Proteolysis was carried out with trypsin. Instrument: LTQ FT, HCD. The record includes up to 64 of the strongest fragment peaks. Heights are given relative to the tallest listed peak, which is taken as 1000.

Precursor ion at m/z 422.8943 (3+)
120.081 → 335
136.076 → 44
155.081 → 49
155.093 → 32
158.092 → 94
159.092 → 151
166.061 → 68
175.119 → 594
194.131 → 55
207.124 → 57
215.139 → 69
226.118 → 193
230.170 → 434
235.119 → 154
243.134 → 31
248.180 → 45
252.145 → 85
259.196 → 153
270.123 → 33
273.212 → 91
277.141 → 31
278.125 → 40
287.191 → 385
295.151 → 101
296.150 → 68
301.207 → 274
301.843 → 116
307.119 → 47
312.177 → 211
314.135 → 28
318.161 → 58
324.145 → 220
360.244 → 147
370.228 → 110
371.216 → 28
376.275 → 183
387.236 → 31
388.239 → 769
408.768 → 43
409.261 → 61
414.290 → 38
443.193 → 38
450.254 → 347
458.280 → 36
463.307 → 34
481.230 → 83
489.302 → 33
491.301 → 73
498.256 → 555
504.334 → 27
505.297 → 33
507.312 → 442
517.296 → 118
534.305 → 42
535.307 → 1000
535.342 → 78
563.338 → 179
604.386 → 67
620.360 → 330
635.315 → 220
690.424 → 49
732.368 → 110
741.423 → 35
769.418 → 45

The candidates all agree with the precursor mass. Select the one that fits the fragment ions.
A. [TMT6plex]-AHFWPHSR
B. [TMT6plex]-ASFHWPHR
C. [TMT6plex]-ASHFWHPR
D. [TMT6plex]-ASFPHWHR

(D)

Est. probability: 99%
Labelled peaks: 175.119 is y1, 312.177 is y2, 498.256 is y3, 635.315 is y4, 318.161 is y4^2, 732.368 is y5, 301.207 is b1, 388.239 is b2, 535.307 is b3, 769.418 is b5, 158.092 is y1-17, 295.151 is y2-17, 481.230 is y3-17, 370.228 is b2-18, 517.296 is b3-18, 273.212 is a1, 360.244 is a2, 507.312 is a3, 741.423 is a5, 207.124 is internal PH-28, 235.119 is internal PH, 296.150 is internal HW-28, 324.145 is internal HW, 120.081 is F immonium, 159.092 is W immonium, 230.170 is tag ion